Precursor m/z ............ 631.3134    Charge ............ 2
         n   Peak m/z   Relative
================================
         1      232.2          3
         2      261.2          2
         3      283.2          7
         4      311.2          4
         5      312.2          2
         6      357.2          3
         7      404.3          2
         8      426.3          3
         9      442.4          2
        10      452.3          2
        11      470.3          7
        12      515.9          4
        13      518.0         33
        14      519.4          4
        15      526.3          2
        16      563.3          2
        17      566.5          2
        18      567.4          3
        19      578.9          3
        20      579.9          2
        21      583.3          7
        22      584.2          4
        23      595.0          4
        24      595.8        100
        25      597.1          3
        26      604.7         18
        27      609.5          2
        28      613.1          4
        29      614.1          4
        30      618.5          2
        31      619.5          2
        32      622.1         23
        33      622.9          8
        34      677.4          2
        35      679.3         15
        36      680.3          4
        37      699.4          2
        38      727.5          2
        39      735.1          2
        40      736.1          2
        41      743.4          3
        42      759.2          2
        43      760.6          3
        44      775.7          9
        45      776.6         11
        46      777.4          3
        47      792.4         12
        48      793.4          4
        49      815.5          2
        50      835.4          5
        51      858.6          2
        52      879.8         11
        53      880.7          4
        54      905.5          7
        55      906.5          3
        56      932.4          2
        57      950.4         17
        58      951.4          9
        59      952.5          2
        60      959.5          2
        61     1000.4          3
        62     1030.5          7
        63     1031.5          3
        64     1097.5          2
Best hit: GADILLC(cam)DTAGR
Probability: 0.99
Alternative assignments: nothing close
Formula: C51H88N16O19S
Precursor mass error: -0.8 ppm
Share of listed intensity explained: 26%
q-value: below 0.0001
Measured neutral mass: 1260.612 Da
Residues whose order the peaks leave open: G1-A2, D3-I4, D8-T9, G11-R12
Assigned peaks: 232.2 = y2; 357.2 = b4; 452.3 = b5-H2O; 470.3 = b5; 519.4 = y5; 567.4 = y10²⁺; 583.3 = b6; 622.1 = precursor-H2O²⁺; 679.3 = y6; 680.3 = y6+i; 743.4 = b7; 792.4 = y7; 793.4 = y7+i; 905.5 = y8; 906.5 = y8+i; 959.5 = b9; 1030.5 = b10; 1031.5 = b10+i

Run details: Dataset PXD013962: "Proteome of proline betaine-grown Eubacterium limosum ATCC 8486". The sample originates from Eubacterium limosum. Sample details: strain: ATCC 8486; material: cells; medium: defined medium with 50 mM proline betaine; treatment: growth substrate proline betaine. Proteins were subjected to digestion with trypsin. The experiment used Orbitrap Fusion as its mass spectrometer. Fragment tolerance: 0.5 m/z.